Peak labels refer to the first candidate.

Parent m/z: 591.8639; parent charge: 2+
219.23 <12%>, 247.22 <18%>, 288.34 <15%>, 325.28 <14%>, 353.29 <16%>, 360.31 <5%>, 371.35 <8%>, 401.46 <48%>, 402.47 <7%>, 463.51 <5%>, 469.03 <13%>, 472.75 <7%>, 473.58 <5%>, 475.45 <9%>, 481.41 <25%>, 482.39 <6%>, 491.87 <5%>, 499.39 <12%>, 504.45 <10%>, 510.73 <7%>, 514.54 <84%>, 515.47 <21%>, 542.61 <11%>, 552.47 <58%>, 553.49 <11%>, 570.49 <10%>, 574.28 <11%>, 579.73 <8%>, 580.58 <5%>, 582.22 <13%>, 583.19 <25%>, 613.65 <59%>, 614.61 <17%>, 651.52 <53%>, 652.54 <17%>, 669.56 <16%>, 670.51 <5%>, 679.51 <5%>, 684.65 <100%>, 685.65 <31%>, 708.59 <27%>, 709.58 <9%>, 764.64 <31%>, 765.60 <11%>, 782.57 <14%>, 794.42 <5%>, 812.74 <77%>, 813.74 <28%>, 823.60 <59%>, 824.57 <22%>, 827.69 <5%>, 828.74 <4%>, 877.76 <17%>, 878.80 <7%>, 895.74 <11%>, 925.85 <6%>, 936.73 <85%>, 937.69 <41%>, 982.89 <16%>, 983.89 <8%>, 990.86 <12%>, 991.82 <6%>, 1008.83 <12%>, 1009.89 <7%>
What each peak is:
m/z 288.34: y2+
m/z 401.46: y3+
m/z 514.54: y4+
m/z 613.65: y5+
m/z 684.65: y6+
m/z 812.74: y7+
m/z 925.85: y8+
m/z 463.51: y8++
m/z 982.89: y9+
m/z 371.35: b4+
m/z 499.39: b5+
m/z 570.49: b6+
m/z 669.56: b7+
m/z 782.57: b8+
m/z 895.74: b9+
m/z 1008.83: b10+
m/z 353.29: b4-H2O+
m/z 481.41: b5-H2O+
m/z 552.47: b6-H2O+
m/z 651.52: b7-H2O+
m/z 764.64: b8-H2O+
m/z 877.76: b9-H2O+
m/z 990.86: b10-H2O+
m/z 583.19: prec-H2O++
m/z 402.47: y3+ 13C
m/z 515.47: y4+ 13C
m/z 553.49: b6-H2O+ 13C
m/z 614.61: y5+ 13C
m/z 670.51: b7+ 13C
m/z 685.65: y6+ 13C
m/z 813.74: y7+ 13C
m/z 983.89: y9+ 13C
m/z 1009.89: b10+ 13C
Proposed peptides:
* EAGLQAVILLR	99%
Molecular formula: C53H95N15O15
Mass error: +0.0 ppm
Share of listed intensity explained: 65%
Backbone bonds with an ion: 9 of 10

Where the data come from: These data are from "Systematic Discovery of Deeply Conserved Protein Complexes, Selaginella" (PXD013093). The sample was obtained from Selaginella moellendorffii. Experimental condition: run type: fraction series; material: green tissue; extract: native protein extract, size exclusion chromatography; fraction: SEC fraction 26. Proteolytic enzyme: trypsin. Source instrument: Orbitrap Fusion Lumos. Fragments were measured at unit resolution, so match them within 0.5 m/z.